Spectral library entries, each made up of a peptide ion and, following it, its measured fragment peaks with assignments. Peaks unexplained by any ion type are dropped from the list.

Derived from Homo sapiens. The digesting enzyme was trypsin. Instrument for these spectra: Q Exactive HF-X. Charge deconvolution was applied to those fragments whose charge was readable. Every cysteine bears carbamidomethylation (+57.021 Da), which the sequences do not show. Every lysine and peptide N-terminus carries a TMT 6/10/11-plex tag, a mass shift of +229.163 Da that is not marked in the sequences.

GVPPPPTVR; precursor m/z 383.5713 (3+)
158.093 2 y1-NH3
171.113 1 internal PT-CO
173.129 2 internal TV-CO
175.119 10 y1
181.098 2 internal PT-H2O
199.108 3 internal PT
201.124 1 internal TV
230.171 21 whole tag
257.162 2 y2-NH3
287.192 10 b1
358.210 2 y3-NH3
358.266 18 a2
375.236 2 y3
386.261 100 b2
454.279 2 y4-H2O
455.262 3 y4-NH3
472.289 22 y4
552.314 2 y5-NH3
569.342 17 y5
666.395 3 y6
Match probability: 99%

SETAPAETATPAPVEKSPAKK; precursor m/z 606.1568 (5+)
102.055 4 immonium E
141.103 11 internal AP-CO
145.098 3 internal TA-CO
169.098 14 internal AP
173.093 5 internal TA
230.171 13 whole tag
252.135 3 internal TAP-H2O
270.146 3 internal TAP
298.141 9 internal PAE
376.277 5 y1
446.246 6 b2
519.299 3 a3
529.283 4 b3-H2O
547.294 16 b3
590.336 7 a4
600.321 6 b4-H2O
618.331 52 b4
715.384 6 b5
786.422 14 b6
901.626 9 y4
915.465 9 b7
988.658 5 y5
998.502 4 b8-H2O
1345.917 7 y6
1474.960 10 y7
1574.028 7 y8
1671.082 100 y9
1742.119 25 y10
1839.172 70 y11
1922.210 4 y12-H2O
1940.220 15 y12
1993.246 4 y13-H2O
Match probability: 99%